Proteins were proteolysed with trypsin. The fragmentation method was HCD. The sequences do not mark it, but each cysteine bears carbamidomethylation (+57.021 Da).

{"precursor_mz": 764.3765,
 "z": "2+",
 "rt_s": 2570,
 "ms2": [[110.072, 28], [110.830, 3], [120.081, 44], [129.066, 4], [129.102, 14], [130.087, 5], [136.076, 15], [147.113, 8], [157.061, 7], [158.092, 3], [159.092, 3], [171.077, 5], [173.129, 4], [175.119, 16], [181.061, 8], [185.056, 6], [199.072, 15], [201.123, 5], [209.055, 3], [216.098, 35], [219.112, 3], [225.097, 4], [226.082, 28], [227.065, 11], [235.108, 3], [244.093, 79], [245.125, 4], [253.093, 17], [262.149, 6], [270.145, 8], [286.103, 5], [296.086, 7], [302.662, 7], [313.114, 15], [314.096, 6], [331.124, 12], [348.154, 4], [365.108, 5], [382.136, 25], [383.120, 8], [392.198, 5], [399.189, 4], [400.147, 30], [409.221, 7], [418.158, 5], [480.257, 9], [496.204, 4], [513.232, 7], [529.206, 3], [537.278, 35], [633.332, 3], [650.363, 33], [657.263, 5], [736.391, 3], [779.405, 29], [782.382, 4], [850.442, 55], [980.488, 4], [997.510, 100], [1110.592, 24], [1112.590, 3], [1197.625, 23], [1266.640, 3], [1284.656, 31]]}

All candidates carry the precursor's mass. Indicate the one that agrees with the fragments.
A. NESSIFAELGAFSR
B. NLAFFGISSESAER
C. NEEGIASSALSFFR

A. Matched b and y ions per candidate: 15 for A, 2 for B and 3 for C.

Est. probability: 99%
Matched peaks:
m/z 120.081: imm. F
m/z 129.066: int GA
m/z 158.092: y1-NH3
m/z 173.129: int SI-CO
m/z 175.119: y1
m/z 201.123: int SI
m/z 216.098: a2
m/z 219.112: int FA
m/z 226.082: b2-H2O
m/z 227.065: b2-NH3
m/z 235.108: int FS
m/z 244.093: b2
m/z 245.125: y2-NH3
m/z 262.149: y2
m/z 313.114: b3-H2O
m/z 314.096: b3-NH3
m/z 331.124: b3
m/z 348.154: int FAE
m/z 392.198: y3-NH3
m/z 400.147: b4-H2O
m/z 409.221: y3
m/z 418.158: b4
m/z 480.257: y4
m/z 513.232: b5-H2O
m/z 537.278: y5
m/z 633.332: y6-NH3
m/z 650.363: y6
m/z 779.405: y7
m/z 850.442: y8
m/z 980.488: y9-NH3
m/z 997.510: y9
m/z 1110.592: y10
m/z 1197.625: y11
m/z 1266.640: y12-H2O
m/z 1284.656: y12